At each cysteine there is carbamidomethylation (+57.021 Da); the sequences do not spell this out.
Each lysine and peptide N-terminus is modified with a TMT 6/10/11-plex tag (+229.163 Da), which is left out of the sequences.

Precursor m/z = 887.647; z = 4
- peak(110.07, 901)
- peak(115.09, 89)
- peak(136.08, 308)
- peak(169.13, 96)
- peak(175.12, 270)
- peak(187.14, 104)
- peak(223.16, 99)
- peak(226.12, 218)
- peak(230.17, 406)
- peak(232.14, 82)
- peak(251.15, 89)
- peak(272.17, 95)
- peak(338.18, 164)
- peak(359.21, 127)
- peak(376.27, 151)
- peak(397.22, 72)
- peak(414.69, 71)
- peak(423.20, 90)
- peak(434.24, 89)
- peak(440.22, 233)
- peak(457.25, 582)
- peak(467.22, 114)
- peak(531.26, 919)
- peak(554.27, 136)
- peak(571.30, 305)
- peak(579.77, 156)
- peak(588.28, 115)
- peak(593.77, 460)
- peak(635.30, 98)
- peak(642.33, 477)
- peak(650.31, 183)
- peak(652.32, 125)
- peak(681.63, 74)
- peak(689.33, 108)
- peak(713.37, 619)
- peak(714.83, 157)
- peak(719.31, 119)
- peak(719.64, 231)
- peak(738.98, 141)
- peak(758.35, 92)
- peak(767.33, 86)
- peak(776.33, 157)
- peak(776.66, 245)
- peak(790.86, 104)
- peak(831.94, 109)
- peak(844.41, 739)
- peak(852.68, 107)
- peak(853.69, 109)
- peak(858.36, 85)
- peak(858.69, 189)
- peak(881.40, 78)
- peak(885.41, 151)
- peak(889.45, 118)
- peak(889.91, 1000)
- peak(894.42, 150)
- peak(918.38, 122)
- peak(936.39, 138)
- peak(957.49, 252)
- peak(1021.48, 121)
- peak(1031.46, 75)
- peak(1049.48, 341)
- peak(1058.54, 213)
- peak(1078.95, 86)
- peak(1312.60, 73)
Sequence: EGDGTCSLHIESTHGDDDGNYTIMAANPQGR
Confidence: very strong
Competing matches: none close
Modifications: only the fixed ones; Calculated monoisotopic mass: 3546.5579 Da; Intensity explained: 72%; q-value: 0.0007; Source protein: Myopalladin (Mypn, Q5DTJ9); Residues: 993-1023; Species: Mus musculus; Measured neutral mass: 3546.559 Da; Stretches of unproven order: G2-D3, C6-S7, T13-D18, G19-N20, P28-Q29
Marked peaks: 175.12 y1, 232.14 y2, 457.25 y4, 571.30 y5, 642.33 y6, 713.37 y7, 844.41 y8, 957.49 y9, 1058.54 y10, 359.21 b1, 531.26 b3, 588.28 b4, 689.33 b5, 936.39 b7, 1049.48 b8, 593.77 b9++, 650.31 b10++, 714.83 b11++, 758.35 b12++, 719.31 b18+++, 776.33 b20+++, 440.22 y4-NH3, 554.27 y5-NH3, 918.38 b7-H2O, 1031.46 b8-H2O, 1021.48 a8, 223.16 internal-LH-CO, 226.12 internal-PQ, 251.15 internal-LH, 338.18 internal-SLH, 467.22 internal-HIES, 110.07 imm. H, 136.08 imm. Y, 230.17 whole tag, 719.64 b18+++ M+1, 776.66 b20+++ M+1

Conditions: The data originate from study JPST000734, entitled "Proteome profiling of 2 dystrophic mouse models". The material is from Mus musculus. Conditions of this sample: strain: C57BL/6 background; material: tibialis anterior muscle; health: mixed: healthy and Duchenne muscular dystrophy models; time: 16 weeks of age; multiplexed genotypes: wild type, mdx, mdx52 (3 mice each); fraction: IEF fraction 17. The protein sample was treated with trypsin for digestion. MS/MS on Q Exactive, fragmentation by HCD.